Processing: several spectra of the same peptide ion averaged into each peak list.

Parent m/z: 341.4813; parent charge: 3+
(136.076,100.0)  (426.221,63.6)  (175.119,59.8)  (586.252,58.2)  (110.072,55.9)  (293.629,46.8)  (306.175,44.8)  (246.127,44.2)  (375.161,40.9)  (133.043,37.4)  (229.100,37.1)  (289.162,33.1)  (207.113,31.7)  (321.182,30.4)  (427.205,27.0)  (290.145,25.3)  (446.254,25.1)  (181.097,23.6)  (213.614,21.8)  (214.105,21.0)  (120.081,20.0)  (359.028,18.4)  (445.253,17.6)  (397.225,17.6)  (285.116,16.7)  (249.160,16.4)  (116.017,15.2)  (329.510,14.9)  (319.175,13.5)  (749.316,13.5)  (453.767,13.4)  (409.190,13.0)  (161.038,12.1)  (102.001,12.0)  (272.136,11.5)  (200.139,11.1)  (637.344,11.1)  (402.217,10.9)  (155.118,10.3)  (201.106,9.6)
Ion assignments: y1 175.119, y2 289.162, y3 426.221, y3++ 213.614, y4 586.252, y4++ 293.629, y5 749.316, y5++ 375.161, y2-NH3 272.136, y4-NH3++ 285.116, a1 133.043, a2 246.127, a3 409.190, Imm-H 110.072, Imm-Y 136.076
First choice: C(cam)LYC(cam)HNR
Match confidence: firm, 99%
Mods: carbamidomethylation on C1 and carbamidomethylation on C4
Molecular formula: C41H63N15O12S2
Monoisotopic mass: 1021.4222 Da
Intensity explained: 56%
Cleavages seen: 5 of 6
Taxon: Escherichia coli
Residues the ladder does not order: C1-L2

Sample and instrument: Organism of origin: Escherichia coli. Fragmented by HCD.